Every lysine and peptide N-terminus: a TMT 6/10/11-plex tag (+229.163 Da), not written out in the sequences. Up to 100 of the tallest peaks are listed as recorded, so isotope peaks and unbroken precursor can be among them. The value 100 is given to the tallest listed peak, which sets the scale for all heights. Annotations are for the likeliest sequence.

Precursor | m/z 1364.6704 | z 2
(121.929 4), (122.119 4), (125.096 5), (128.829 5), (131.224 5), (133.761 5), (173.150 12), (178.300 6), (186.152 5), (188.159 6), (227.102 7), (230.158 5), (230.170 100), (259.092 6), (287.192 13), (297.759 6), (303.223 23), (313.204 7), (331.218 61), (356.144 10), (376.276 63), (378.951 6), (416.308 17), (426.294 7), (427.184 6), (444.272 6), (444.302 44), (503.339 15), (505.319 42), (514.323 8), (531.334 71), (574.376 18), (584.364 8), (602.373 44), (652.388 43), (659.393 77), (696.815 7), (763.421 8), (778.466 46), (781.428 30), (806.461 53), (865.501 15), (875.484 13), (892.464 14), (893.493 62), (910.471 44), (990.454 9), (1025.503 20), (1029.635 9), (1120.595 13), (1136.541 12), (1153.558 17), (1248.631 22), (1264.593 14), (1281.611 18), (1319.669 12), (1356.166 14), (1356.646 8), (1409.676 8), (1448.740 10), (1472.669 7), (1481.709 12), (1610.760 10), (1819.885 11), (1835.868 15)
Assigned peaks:
376.276	y1
505.319	y2
652.388	y3
781.428	y4
910.471	y5
1025.503	y6
1153.558	y7
1281.611	y8
1409.676	y9
331.218	b1
444.302	b2
531.334	b3
602.373	b4
659.393	b5
806.461	b6
893.493	b7
1248.631	b10
1319.669	b11
763.421	y4-H2O
892.464	y5-H2O
1136.541	y7-NH3
1264.593	y8-NH3
426.294	b2-H2O
584.364	b4-H2O
875.484	b7-H2O
303.223	a1
416.308	a2
503.339	a3
574.376	a4
778.466	a6
865.501	a7
1356.166	precursor-NH3++
227.102	internal PE
259.092	internal EE
356.144	internal PEE
427.184	internal PEEA
230.170	tag ion
Putative peptide: TLSAGFSPEEAQQQDEEFEK (confidence 99%)
Mods: only the fixed ones
Calculated mass: 2727.3281 Da
Matched intensity: 83%
Observed mass: 2727.326 Da
Order not shown by the fragments: P8-E10

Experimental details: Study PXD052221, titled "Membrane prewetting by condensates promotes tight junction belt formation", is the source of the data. Sample from Canis lupus familiaris. Sample details: strain: MDCK-II. Digestion of the proteins employed trypsin. Measurements were performed with Orbitrap Fusion Lumos as the instrument.